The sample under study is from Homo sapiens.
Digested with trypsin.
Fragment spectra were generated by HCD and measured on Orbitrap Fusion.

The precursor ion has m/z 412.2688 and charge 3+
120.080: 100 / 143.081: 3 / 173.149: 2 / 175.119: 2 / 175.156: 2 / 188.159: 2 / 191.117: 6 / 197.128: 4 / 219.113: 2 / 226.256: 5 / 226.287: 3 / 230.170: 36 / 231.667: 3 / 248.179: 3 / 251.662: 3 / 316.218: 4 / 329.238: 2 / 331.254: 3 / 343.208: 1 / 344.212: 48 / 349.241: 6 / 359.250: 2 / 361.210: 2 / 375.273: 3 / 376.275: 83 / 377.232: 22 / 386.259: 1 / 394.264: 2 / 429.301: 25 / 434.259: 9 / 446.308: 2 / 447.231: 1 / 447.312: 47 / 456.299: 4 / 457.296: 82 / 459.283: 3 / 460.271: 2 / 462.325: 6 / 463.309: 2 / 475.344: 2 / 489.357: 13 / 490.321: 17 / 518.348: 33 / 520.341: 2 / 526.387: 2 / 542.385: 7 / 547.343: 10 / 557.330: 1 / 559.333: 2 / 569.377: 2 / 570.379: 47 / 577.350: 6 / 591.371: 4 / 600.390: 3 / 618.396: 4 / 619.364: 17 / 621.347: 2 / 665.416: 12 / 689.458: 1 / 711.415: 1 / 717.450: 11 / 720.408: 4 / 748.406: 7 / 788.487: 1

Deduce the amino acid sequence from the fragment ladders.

The precursor has m/z 412.2688 and charge 3+, which gives a neutral mass of 1233.785 Da.

y series | from C-terminus | start H2O + H+ (19.018):
y1 376.275: +357.257 = K(+229.16)
y2 447.312: +71.037 = A
y3 518.348: +71.036 = A
y4 665.416: +147.068 = F
The gap from the last y ion to the whole peptide (MH+) is 569.38, which corresponds to unidentified residues

Start at 1.007 (a proton) and follow the b series from the N-terminus:
b1 344.212: +343.205 = N with the terminal +229.16
b2 457.296: +113.084 = L/I
b3 570.379: +113.083 = L/I
b4 717.450: +147.071 = F
b5 788.487: +71.037 = A
MH+ minus water minus the last b ion: 428.29 = a gap that could be A + K(+229.16)

Match: (tmt)-NLLFAAK(tmt), calculated mass 1233.785 Da. The ladders do not distinguish L from I.

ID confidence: very strong, 99%
Fragment annotation: F immonium 120.080; int. AA 143.081; int. FA-28 191.117; int. FA 219.113; intact tag 230.170; a1 316.218; b1 344.212; y1-17 359.250; y1 376.275; a2 429.301; y2 447.312; b2 457.296; y3 518.348; a3 542.385; b3 570.379; y4 665.416; a4 689.458; b4 717.450; b5 788.487